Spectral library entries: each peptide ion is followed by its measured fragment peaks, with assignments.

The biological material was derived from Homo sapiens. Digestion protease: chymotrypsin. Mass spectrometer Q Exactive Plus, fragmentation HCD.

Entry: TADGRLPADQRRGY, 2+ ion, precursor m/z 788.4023
395.205 2 y3
501.241 2 b5
614.325 1 b6
623.838 1
627.329 1
635.842 12 y11-18^2
644.847 21 y11^2
660.348 1 b12-18^2
662.337 2 y5-17
669.359 2 b12^2
679.363 12 y5
688.861 2 b13-18^2
689.361 2 b13-18^2 M+1
697.866 4 b13^2
706.870 2
748.381 3
757.385 4
758.386 7
761.881 3
766.388 2
767.392 7
770.392 55
771.381 7
779.396 100 precursor-18^2
879.422 2
897.440 10 b9
962.474 1 y8
ID confidence: almost certain, 99%

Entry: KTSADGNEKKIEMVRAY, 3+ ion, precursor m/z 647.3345
100.718 4
101.071 3
101.108 3 a1
110.071 15
120.081 4
129.102 100
132.102 3
136.075 3 imm(Y)
151.087 3
156.077 3
160.043 3
166.086 3
167.019 7
173.128 3
176.020 3
178.053 15
182.081 3 y1
185.128 4
192.999 4
210.025 31
212.021 3
212.041 3
212.138 4 b2-18
223.155 4
230.149 5 b2
240.134 4
251.150 6
311.135 2
392.168 13
393.223 5
409.219 3 y3
424.558 4
424.893 7
472.241 3
482.246 3
491.234 9
503.245 5 b5
505.281 7 y8^2
508.284 4 y4
516.249 3
521.299 6
521.764 3 b10-17^2
525.254 4
530.275 7 b10^2
532.297 3
557.302 3
561.804 12
565.329 2
569.324 8 y9^2
572.802 4
574.315 3
577.812 3 b11-18^2
578.308 3 b11-17^2
581.799 4
586.817 7 b11^2
590.291 5
592.987 3
593.324 4
604.310 3
617.818 3
618.829 3
622.342 5
623.329 4
625.311 4
629.324 5
630.296 2
635.321 4
635.987 3
636.332 11
638.340 6
639.328 14 y5
641.333 11 precursor-18^3
641.662 30 precursor-17^3
688.887 14
701.351 8
701.682 13
715.996 4
719.379 19 y12^2
720.372 3
721.357 3
737.391 5
768.369 24 y6
776.893 6 y13^2
777.390 7 y13^2 M+1
786.321 3 b8-17
803.346 7 b8
804.371 4
812.408 9 y14^2
847.418 6 y15-17^2
855.925 49 y15^2
881.455 32 y7
888.940 3
897.438 8 y16-18^2
905.523 4
906.448 56 y16^2
911.439 7
913.426 3 b9-18
931.445 9 b9
1009.548 15 y8
1137.641 5 y9
ID confidence: almost certain, 99%

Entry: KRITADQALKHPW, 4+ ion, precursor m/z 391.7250
101.071 13 imm(Q)
110.072 57 imm(H)
115.087 5
116.071 6
119.049 6
120.081 30
120.595 5
129.102 45
130.065 6
132.102 5
133.043 7
133.061 6
134.993 4
136.076 39
145.097 4
149.023 5
156.077 4
157.133 5
159.092 33 imm(W)
165.055 9
166.086 11
173.092 4
177.136 4
182.081 6
185.103 5
188.070 27
195.149 10
205.097 23 y1
215.139 12
219.149 10
227.660 11
231.124 55
232.652 7
235.119 5
241.659 8 b4-17^2
244.093 4
251.149 5 y6^3
256.143 4
263.179 4
266.161 6
268.176 23 b2-17
302.150 100 y2
315.128 3 int(ADQ)
334.690 26 b6-17^2
336.207 58
343.203 20 b6^2
351.250 5
351.715 8
361.236 8
365.737 4
375.969 4
376.214 4 y6^2
379.246 4 int(LKH)
381.260 4 b3-17
384.725 4
385.869 8
387.466 4 precursor-17^4
387.719 6 precursor-17^4 M+1
398.720 13 b7-17^2
402.720 4
407.232 5 b7^2
415.577 7
415.908 7
421.197 6 y3-18
422.288 4
431.733 5 y7-17^2
432.277 20
434.241 4 b8-17^2
439.206 4 y3
440.711 4
450.722 4
454.595 4
467.230 13
482.307 11 b4-17
483.929 7
519.248 4
524.245 4
525.350 5
543.304 10
553.347 9 b5-17
554.765 6
557.301 9
558.815 6
559.316 6
560.331 8
567.301 4 y4
568.361 12
570.369 6 b5
574.349 6
614.352 7
622.860 4 b11-18^2
668.373 25 b6-17
671.410 9
675.357 8
685.399 13 b6
686.392 3
746.391 5
796.424 5 b7-17
867.469 4 b8-17
997.559 5
ID confidence: almost certain, 99%

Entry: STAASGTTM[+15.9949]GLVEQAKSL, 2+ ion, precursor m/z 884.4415
116.071 6
129.102 89
143.081 12 int(AA)
159.076 7 int(AS)
161.092 10 a2
171.076 41 b2-18
173.092 5 int(TA)
189.087 21 b2
197.091 6
200.139 33 int(AK)
219.134 10 y2
228.098 5
230.113 10 int(AAS)
240.097 7 int(EQ-18)
242.113 100 b3-18
244.129 6 int(TAA)
258.108 9 int(EQ)
260.124 66 b3
273.118 5
286.137 6
303.165 10 a4
311.134 11 int(EQA-18)
313.150 15 b4-18
328.196 8 int(QAK)
329.145 18 int(EQA)
331.161 34 b4
347.228 54 y3
355.160 7
357.176 6 int(VEQ)
368.157 6
370.170 5
372.188 6
373.170 7
382.171 12
386.163 5
400.181 14 b5-18
418.193 10 b5
418.265 42 y4
428.213 9 int(VEQA)
439.181 6
457.202 7 b6-18
475.216 5 b6
478.191 5
528.313 9 y5-18
529.299 13 y5-17
540.239 11
544.272 7
546.325 28 y5
556.309 5
558.250 10 b7-18
598.323 5
641.284 6
643.338 5
646.285 7
657.356 16 y6-18
658.351 5
659.297 8 b8-18
675.366 61 y6
701.360 5
710.363 6 y14-18^2
719.371 14 y14^2
745.352 7
745.880 6 y15-18^2
746.375 6 y15-17^2
754.877 6 y15^2
763.366 5
774.434 36 y7
775.449 7
781.395 6 y16-18^2
788.330 7
806.340 7 b9-18
813.444 5
834.410 5
866.436 5
887.508 6
944.539 37 y9
958.428 7
976.438 9 b11-18
993.504 7
994.452 8 b11
1004.472 5
1027.578 8 y10-64
1075.510 9 b12-18
1091.570 21 y10
1093.517 6 b12
1128.621 9 y11-64
1192.625 27 y11
1219.594 7
1229.677 5 y12-64
1286.695 14 y13-64
1293.667 15 y12
1306.641 5
1332.662 6
1333.646 4
1350.690 44 y13
1373.729 15 y14-64
1419.714 10 y14-18
1421.664 5 b15
1437.723 42 y14
1508.758 9 y15
ID confidence: almost certain, 99%

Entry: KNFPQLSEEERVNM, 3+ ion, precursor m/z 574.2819
101.071 32 imm(Q)
102.055 34 imm(E)
104.053 35 imm(M)
115.087 71
120.081 34 imm(F)
129.102 64
132.102 9
133.032 12
136.076 20
143.081 52
150.058 34 y1
155.081 14
159.077 8
159.092 37
165.055 9
166.086 9
173.128 10 int(LS-28)
182.081 20
188.070 64
189.088 15 int(SE-28)
199.071 10 int(SE-18)
200.103 12
201.123 11 int(LS)
205.097 67
214.118 11 int(VN)
217.081 21 int(SE)
226.118 77 b2-17
230.139 9
234.123 11 int(NF-28)
243.146 11 b2
247.074 12 y2-17
252.651 12
262.118 51 int(NF)
264.101 14 y2
279.133 60
294.169 9
299.652 11 b5-17^2
308.166 25 b5^2
313.187 8
339.202 15 int(PQL)
363.166 10 y3
372.203 20 b3-18
373.186 23 b3-17
385.147 9
390.213 51 b3
391.196 99
408.224 9 b7^2
450.246 8
485.201 8
486.196 9
486.681 14
487.265 13 b4
494.206 9
499.689 10
504.293 37
519.272 20 y4
543.724 12
598.295 19 b5-17
613.329 9
615.325 100 b5
629.294 8
631.277 9
648.312 55 y5
679.838 22 b11^2
711.377 12 b6-17
715.378 15
715.869 9
728.409 32 b6
746.292 15
757.339 8
758.330 8
759.341 10 y6-18
777.354 80 y6
777.877 9 b13-17^2
779.351 11
786.387 11 b13^2
786.886 24
813.443 8
815.433 7 b7
844.374 9
845.365 12
846.344 14
847.343 35
858.377 10
870.477 16
886.373 10
888.382 14 y7-18
906.396 71 y7
943.395 30
948.386 11
975.414 13 y8-18
976.393 8
987.391 7
993.429 83 y8
995.420 9
1004.414 15
1005.412 76
1076.447 9
1106.516 22 y9
1183.548 11
ID confidence: almost certain, 99%